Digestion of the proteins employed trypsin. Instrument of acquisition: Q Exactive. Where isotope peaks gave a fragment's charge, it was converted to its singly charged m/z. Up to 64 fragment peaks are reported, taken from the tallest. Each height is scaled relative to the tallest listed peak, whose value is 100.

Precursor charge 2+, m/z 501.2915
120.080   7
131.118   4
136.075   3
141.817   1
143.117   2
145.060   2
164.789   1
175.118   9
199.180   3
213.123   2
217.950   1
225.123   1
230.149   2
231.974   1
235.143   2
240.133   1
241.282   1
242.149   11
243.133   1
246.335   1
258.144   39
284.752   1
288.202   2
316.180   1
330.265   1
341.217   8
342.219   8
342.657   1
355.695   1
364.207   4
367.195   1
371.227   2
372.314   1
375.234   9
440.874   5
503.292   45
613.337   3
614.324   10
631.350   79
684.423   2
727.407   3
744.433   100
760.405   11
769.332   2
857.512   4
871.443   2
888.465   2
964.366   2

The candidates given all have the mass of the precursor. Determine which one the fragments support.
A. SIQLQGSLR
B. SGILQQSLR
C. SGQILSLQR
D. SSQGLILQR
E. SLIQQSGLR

B.

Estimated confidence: 99%
Annotation: 145.060 b2, 175.118 y1, 230.149 a3, 240.133 b3-H2O, 242.149 internal LQ, 258.144 b3, 288.202 y2, 316.180 y5 2+, 364.207 y6-NH3 2+, 371.227 b4, 375.234 y3, 503.292 y4, 613.337 y5-H2O, 614.324 y5-NH3, 631.350 y5, 727.407 y6-NH3, 744.433 y6, 857.512 y7